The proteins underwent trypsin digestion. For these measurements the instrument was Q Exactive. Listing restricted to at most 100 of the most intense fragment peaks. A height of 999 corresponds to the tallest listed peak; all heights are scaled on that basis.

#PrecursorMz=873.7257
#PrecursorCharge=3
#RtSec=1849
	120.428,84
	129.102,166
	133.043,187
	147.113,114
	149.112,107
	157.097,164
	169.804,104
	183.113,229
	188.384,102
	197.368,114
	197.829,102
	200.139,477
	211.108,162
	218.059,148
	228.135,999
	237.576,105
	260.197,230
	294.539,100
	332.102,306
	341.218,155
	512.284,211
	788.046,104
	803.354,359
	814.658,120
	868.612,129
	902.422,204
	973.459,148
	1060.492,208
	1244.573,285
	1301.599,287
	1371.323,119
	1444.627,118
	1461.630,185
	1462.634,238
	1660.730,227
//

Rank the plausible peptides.
INIC[Carbamidomethyl]GNMGVAQC[Carbamidomethyl]GPSSAVC[Carbamidomethyl]MHDLK
Match confidence: confident

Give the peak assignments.
129.102 y1-H2O; 133.043 imm C(cam); 147.113 y1; 157.097 int. GV; 200.139 a2; 211.108 b2-NH3; 218.059 int. C[Carbamidomethyl]G; 228.135 b2; 260.197 y2; 332.102 int. C[Carbamidomethyl]GN; 341.218 b3; 512.284 y4; 803.354 b7; 902.422 y7; 973.459 y8; 1060.492 y9; 1244.573 y11; 1301.599 y12; 1461.630 y13; 1462.634 y13 13C; 1660.730 y15

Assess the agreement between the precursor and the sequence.
Expected m/z 873.7250; deviation +0.8 ppm.